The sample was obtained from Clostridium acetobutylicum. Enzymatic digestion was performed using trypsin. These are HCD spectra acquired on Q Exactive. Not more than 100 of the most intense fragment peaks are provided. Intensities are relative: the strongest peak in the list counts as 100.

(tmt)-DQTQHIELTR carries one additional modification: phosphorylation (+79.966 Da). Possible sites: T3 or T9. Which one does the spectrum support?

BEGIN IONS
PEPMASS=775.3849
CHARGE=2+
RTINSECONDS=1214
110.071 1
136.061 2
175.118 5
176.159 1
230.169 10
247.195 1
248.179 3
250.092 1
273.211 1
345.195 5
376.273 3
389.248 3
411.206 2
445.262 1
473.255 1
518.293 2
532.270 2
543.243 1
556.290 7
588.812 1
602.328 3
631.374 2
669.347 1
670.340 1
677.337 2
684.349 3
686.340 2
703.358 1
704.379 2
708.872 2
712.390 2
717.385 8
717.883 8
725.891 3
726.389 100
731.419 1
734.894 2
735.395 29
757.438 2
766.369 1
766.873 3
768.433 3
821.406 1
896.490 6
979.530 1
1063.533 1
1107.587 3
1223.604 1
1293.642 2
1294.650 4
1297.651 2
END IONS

The peptide is (tmt)-DQT(ph)QHIELTR; the site is T3. What is seen for y3 at 389.248, y6 at 768.433 and y7 at 896.490 fits T3 and does not fit T9.

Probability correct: 99%
Ions assigned: {"110.07": "H immonium", "175.12": "y1", "230.17": "intact tag", "345.20": "b1", "389.25": "y3", "411.21": "b5-H3PO4++", "445.26": "a2", "473.26": "b2", "518.29": "y4", "532.27": "b7-H3PO4++", "556.29": "b3-H3PO4", "588.81": "b8-H3PO4++", "631.37": "y5", "684.35": "b4-H3PO4", "726.39": "precursor-H3PO4++", "766.37": "precursor-H2O++", "768.43": "y6", "821.41": "b5-H3PO4", "896.49": "y7", "979.53": "y8-H3PO4", "1063.53": "b7-H3PO4", "1107.59": "y9-H3PO4"}